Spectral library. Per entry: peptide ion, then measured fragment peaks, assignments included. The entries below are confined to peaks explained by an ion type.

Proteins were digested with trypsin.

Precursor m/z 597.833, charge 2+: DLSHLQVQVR
629.372|1000 = y5
742.456|977 = y6
201.123|651 = a2
440.262|417 = y7 2+
175.119|408 = y1
225.098|385 = internal SH
483.778|254 = y8 2+
453.209|247 = b4
879.515|245 = y7
966.546|233 = y8
501.315|224 = y4
229.118|215 = b2
197.104|192 = internal SH-CO
251.150|190 = internal HL
435.196|166 = b4-H2O
223.155|148 = internal HL-CO
228.135|134 = internal QV
338.180|118 = internal LSH
612.351|99 = y5-NH3
425.214|95 = a4
402.244|93 = y3
158.092|90 = y1-NH3
298.139|88 = b3-H2O
Confidence in the match: near certain

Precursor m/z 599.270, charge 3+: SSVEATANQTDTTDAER
807.346|1000 = y7
692.320|826 = y6
375.198|783 = y3
256.129|729 = b3-H2O
908.394|714 = y8
175.119|684 = y1
591.274|497 = y5
490.224|465 = y4
147.076|377 = a2
175.071|364 = b2
229.118|317 = internal VE
173.092|296 = internal AT
159.113|216 = internal SV-CO
201.123|201 = internal VE-CO
287.135|176 = y2-NH3
243.109|164 = internal NQ
890.386|160 = y8-H2O
557.257|150 = b6-H2O
403.183|149 = b4
304.162|148 = y2
145.097|146 = internal AT-CO
186.087|141 = internal AN
789.334|141 = y7-H2O
155.081|140 = internal AT-H2O
300.156|139 = internal VEA
201.087|137 = internal EA
1019.432|136 = y9-NH3
274.140|134 = b3
217.082|127 = internal TD
187.107|117 = internal SV
1133.476|117 = y10-NH3
385.174|113 = b4-H2O
628.295|111 = b7-H2O
358.171|109 = y3-NH3
183.076|94 = internal EA-H2O
509.724|93 = y9-H2O 2+
1132.484|92 = y10-H2O
456.207|91 = b5-H2O
157.061|89 = b2-H2O
Confidence in the match: near certain

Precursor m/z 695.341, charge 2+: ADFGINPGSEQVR
772.393|1000 = y7
886.437|587 = y8
120.081|509 = imm. F
391.161|207 = b4
175.118|164 = y1
675.345|146 = y6
1056.538|146 = y10
320.124|97 = internal DFG
386.701|90 = y7 2+
755.371|76 = y7-NH3
869.405|75 = y8-NH3
999.514|73 = y9
504.250|67 = b5
402.245|67 = y3
205.097|64 = internal FG
618.317|61 = y5
187.072|58 = b2
363.165|53 = a4
228.134|53 = internal IN
143.118|48 = internal GI-CO
318.180|47 = internal FGI
476.248|46 = a5
171.113|40 = internal GI
Confidence in the match: near certain

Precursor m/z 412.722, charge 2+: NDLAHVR
482.284|1000 = y4
175.119|797 = y1
230.077|571 = b2
595.368|439 = y5
202.082|293 = a2
274.188|244 = y2
710.397|191 = y6
158.092|149 = y1-NH3
241.644|126 = y4 2+
298.188|125 = y5 2+
343.162|120 = b3
465.257|94 = y4-NH3
394.218|85 = y3-NH3
308.173|67 = internal AHV
322.188|65 = internal LAH
213.050|63 = b2-NH3
Confidence in the match: near certain

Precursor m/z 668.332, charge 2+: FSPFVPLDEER
758.368|1000 = y6
245.128|683 = internal PF
217.134|417 = internal PF-CO
120.081|192 = imm. F
857.435|189 = y7
433.204|142 = y3
344.197|137 = internal PFV
1101.565|121 = y9
175.119|116 = y1
1004.507|104 = y8
207.112|90 = a2
304.161|83 = y2
332.161|58 = b3
379.688|48 = y6 2+
548.233|38 = y4
235.108|35 = b2
314.150|31 = b3-H2O
185.092|30 = internal SP
741.343|28 = y6-NH3
455.214|23 = internal PLDE
661.315|22 = y5
217.099|20 = b2-H2O
740.361|17 = y6-H2O
Confidence in the match: near certain